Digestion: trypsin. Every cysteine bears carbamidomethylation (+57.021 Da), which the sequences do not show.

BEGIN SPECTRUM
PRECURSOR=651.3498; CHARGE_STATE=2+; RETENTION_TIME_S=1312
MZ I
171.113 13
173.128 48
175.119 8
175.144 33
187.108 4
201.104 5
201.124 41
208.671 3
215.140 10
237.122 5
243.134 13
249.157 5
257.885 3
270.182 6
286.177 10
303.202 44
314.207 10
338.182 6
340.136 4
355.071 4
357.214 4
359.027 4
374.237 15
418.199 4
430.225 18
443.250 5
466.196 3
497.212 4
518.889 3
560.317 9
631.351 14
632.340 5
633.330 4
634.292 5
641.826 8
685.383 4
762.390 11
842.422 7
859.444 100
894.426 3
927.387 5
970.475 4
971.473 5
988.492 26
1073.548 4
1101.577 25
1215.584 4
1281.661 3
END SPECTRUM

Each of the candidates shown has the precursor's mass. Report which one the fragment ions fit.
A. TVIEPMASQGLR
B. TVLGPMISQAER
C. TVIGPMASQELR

A - TVIEPMASQGLR. Matched ions (b and y): 11 for A, 5 for B and 6 for C.

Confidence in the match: firm, 99%
Peak labels:
int. GL 171.113
a2 173.128
y1 175.119
b2 201.124
int. IE-CO 215.140
int. IE 243.134
b3 314.207
y8 2+ 430.225
b4 443.250
y5 560.317
y6 631.351
y7 762.390
y8-NH3 842.422
y8 859.444
y9-H2O 970.475
y9-NH3 971.473
y9 988.492
y10 1101.577